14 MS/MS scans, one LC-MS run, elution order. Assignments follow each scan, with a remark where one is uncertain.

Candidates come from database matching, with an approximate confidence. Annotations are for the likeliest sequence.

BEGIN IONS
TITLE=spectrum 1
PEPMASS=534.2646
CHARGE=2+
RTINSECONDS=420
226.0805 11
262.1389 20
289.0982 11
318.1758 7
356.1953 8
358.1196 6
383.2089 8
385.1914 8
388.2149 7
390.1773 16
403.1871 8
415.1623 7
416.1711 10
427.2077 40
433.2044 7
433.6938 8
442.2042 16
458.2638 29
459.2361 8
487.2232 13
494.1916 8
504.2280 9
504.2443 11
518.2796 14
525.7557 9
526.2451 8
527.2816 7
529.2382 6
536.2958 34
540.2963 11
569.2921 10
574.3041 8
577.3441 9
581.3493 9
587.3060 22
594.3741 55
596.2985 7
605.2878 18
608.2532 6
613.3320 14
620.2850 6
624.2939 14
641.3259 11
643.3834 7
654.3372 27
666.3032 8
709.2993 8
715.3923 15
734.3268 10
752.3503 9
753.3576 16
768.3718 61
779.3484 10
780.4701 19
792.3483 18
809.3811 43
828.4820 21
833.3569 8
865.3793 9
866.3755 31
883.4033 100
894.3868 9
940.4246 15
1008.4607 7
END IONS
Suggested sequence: unknown

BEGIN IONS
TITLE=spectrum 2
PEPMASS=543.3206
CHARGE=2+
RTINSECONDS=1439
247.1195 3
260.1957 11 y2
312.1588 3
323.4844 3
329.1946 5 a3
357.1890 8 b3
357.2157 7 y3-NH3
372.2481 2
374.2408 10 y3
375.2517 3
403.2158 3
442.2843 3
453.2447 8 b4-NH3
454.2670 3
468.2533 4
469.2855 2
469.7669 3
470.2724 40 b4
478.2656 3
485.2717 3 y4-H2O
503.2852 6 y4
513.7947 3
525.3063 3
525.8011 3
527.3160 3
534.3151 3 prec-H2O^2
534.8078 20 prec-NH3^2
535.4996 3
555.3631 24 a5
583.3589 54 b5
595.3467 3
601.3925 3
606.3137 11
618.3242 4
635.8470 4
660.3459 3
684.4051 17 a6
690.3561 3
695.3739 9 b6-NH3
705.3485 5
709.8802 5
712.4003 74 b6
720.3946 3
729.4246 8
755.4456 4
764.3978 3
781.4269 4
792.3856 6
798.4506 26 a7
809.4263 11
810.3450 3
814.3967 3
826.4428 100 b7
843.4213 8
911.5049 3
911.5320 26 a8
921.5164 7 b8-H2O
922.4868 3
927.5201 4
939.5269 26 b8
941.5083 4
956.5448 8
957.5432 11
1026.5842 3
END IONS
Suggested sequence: RAELIENLK, 0.90

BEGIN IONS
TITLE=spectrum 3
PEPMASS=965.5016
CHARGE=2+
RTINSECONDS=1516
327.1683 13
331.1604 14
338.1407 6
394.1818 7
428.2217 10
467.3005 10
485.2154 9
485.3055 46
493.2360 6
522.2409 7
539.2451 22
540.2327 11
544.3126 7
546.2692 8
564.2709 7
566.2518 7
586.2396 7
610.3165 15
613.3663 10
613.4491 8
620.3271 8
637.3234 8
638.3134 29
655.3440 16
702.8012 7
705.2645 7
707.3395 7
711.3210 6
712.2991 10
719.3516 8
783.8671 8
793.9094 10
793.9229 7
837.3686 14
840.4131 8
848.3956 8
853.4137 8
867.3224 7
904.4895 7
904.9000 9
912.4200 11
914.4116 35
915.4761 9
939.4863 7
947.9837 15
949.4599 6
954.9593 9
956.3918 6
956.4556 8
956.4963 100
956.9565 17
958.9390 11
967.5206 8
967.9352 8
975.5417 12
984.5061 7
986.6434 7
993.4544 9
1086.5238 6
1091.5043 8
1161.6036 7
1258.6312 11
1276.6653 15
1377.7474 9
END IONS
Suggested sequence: no confident match

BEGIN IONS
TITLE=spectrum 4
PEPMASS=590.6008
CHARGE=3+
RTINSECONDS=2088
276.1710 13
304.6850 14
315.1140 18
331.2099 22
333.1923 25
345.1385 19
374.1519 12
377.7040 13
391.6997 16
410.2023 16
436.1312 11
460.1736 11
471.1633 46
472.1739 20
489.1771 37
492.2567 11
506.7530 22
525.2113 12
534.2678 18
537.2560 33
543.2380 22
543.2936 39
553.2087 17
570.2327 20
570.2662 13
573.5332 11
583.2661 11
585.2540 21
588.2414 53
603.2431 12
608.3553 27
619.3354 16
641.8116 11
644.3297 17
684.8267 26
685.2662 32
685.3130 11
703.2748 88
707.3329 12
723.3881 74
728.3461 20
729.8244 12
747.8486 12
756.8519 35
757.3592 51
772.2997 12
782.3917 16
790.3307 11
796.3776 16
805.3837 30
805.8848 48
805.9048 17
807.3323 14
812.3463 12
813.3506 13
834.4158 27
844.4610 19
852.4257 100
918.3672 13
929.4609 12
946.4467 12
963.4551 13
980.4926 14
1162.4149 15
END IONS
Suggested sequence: not identified

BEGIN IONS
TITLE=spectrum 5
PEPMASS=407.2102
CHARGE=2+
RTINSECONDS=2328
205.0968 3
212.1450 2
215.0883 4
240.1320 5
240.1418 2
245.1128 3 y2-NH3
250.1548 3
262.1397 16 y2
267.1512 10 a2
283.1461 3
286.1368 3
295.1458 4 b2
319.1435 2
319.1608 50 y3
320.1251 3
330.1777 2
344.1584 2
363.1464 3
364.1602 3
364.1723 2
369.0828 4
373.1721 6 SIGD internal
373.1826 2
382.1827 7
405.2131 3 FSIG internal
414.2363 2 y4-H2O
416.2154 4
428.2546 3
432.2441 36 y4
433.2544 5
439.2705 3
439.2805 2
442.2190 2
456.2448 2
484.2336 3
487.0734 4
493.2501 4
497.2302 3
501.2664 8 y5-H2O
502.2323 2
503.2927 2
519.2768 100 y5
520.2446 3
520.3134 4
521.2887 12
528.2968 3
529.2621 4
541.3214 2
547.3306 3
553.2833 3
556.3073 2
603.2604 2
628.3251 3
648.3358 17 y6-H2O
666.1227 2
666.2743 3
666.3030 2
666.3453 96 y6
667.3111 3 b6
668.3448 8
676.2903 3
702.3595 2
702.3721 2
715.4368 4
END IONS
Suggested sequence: FFSIGDK, 0.98

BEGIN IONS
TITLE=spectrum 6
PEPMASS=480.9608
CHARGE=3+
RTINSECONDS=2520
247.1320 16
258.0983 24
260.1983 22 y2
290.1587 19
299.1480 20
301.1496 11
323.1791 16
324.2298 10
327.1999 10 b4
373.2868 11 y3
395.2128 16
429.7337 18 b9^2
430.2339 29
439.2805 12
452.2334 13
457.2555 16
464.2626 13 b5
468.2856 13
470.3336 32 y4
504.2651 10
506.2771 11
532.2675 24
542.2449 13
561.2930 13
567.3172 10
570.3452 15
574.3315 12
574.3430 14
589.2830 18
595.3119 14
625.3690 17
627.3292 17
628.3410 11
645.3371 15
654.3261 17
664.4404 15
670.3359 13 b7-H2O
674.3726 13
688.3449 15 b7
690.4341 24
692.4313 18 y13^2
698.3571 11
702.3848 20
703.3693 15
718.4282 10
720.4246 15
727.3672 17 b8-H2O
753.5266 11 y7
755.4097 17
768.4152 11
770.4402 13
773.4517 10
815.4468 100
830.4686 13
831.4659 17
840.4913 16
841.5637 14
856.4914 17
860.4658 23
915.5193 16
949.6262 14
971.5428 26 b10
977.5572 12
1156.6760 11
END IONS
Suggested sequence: GVGIHHSGLLPIIK, 0.85

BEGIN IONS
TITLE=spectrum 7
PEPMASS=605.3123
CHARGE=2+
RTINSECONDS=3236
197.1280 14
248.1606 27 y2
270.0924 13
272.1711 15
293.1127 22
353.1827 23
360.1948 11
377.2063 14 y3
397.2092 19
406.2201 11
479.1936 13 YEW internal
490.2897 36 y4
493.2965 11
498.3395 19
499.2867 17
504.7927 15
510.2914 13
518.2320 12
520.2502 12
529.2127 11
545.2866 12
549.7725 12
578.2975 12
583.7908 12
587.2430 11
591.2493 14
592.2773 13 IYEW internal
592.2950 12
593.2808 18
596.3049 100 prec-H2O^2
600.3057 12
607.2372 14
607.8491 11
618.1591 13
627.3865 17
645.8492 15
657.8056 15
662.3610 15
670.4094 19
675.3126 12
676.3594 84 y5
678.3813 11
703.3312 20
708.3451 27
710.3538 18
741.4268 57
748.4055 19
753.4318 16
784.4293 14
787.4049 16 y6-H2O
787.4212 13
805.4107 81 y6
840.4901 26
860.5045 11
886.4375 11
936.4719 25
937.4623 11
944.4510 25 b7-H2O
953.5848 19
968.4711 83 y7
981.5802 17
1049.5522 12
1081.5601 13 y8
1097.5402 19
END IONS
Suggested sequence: QIYEWLETK, 0.99

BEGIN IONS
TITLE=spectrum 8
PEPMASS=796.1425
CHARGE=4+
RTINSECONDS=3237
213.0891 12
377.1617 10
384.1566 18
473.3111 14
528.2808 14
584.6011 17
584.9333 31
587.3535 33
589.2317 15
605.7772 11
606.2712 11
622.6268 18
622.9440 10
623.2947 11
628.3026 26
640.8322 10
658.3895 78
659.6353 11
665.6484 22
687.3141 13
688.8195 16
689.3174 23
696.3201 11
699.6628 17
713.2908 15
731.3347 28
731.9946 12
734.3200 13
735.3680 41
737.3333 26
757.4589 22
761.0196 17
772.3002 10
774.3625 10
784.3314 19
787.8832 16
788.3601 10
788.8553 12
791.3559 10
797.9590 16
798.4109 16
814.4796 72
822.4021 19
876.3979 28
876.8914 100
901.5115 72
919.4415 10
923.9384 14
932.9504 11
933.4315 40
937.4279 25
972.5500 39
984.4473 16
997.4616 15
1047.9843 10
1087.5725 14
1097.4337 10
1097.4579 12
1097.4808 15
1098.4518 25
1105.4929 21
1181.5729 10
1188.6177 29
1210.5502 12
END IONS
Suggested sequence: unknown

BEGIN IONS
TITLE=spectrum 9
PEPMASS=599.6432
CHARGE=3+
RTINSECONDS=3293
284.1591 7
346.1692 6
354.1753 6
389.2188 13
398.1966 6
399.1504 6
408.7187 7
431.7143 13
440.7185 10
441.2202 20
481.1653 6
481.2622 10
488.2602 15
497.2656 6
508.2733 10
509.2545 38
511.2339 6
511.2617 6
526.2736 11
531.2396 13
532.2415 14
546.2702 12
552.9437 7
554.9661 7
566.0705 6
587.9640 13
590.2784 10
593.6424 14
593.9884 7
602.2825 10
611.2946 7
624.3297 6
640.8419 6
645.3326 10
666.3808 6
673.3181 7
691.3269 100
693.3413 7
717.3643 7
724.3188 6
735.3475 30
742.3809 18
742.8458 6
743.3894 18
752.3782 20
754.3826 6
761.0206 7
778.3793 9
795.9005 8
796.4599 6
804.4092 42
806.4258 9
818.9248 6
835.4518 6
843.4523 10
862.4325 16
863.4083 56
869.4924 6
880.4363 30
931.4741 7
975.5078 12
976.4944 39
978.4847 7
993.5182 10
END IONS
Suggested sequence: no confident match

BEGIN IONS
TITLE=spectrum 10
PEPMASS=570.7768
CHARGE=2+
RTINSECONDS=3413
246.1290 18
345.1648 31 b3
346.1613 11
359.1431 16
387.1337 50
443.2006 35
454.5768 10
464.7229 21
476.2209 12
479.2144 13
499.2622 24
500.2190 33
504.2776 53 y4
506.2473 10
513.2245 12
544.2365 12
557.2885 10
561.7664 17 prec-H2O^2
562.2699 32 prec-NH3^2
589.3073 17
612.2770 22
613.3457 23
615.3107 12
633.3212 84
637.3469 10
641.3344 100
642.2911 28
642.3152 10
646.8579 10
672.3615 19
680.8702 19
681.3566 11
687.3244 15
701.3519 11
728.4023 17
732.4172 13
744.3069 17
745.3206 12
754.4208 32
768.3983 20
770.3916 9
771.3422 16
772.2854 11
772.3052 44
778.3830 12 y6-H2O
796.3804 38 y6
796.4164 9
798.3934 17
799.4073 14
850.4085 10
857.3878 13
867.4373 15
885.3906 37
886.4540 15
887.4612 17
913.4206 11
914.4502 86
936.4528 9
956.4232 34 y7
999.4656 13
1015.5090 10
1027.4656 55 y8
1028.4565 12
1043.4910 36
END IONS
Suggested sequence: IAC[Carbamidomethyl]EYLSER, 0.50; or LC[Carbamidomethyl]PEHVETR, 0.20
Another sequence also explains some of the peaks.

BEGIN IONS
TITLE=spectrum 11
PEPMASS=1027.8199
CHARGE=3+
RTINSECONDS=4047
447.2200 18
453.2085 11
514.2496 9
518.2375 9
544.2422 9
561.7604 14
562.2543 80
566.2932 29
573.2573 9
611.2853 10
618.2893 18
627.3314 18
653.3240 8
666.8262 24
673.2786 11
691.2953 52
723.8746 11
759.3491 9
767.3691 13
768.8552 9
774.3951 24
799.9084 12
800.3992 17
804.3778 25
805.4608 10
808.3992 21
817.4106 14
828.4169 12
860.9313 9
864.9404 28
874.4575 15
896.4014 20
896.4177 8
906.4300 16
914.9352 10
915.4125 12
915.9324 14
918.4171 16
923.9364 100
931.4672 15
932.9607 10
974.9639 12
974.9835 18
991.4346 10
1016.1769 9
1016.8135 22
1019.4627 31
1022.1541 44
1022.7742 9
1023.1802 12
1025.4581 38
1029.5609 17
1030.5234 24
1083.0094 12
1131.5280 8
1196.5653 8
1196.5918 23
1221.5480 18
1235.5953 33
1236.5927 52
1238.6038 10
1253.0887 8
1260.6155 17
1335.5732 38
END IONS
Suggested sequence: unknown

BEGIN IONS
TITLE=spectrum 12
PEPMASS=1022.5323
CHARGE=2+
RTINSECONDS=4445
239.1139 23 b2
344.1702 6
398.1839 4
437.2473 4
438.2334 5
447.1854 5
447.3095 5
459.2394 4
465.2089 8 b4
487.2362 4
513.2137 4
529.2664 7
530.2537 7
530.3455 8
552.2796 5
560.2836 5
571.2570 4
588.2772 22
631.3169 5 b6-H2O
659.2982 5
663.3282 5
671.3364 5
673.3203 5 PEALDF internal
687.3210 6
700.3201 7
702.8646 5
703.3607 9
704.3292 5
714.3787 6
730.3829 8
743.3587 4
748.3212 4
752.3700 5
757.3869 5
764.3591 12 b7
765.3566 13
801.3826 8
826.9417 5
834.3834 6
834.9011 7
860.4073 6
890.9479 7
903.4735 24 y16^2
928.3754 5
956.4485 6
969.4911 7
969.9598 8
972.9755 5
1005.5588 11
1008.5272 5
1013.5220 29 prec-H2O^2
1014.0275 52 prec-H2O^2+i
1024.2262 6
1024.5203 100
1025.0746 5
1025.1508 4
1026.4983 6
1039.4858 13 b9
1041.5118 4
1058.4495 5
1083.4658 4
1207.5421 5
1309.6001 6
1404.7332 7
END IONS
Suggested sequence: HTPEALDFQPSLAYSLVR, 0.60

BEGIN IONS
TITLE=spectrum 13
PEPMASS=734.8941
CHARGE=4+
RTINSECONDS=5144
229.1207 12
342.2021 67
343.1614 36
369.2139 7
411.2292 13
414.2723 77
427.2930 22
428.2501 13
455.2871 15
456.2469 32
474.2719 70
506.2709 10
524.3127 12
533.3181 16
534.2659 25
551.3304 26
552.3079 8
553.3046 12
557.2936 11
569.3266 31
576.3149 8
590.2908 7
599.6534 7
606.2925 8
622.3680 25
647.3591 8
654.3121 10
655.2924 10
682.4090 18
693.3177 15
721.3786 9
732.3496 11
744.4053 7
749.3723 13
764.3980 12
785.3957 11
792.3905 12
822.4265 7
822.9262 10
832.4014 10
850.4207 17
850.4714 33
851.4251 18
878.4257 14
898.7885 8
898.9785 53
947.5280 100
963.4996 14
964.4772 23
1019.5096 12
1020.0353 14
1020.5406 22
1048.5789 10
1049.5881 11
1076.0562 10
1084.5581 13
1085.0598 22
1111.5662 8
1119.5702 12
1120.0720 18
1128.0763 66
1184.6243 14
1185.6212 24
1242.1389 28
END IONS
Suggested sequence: not identified

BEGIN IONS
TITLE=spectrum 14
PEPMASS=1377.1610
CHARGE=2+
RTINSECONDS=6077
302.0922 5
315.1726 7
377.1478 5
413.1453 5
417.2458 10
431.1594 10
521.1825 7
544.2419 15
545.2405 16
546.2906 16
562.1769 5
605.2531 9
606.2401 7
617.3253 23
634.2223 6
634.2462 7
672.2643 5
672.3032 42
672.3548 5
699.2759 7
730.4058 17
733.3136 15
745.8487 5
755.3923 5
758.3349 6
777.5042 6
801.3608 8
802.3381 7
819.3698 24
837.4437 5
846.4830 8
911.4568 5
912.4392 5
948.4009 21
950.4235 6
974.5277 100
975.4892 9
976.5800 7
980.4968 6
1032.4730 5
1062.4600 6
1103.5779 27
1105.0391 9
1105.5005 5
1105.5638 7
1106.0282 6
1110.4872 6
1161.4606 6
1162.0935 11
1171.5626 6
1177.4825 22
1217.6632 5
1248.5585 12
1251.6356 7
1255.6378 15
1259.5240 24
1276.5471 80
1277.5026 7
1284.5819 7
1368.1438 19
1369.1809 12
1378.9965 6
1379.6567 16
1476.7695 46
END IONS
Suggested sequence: no peptide assigned

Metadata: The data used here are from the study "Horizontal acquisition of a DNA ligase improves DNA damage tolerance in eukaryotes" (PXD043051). The biological source of the sample is Adineta vaga. Proteins were digested with trypsin. Data acquired on timsTOF Pro.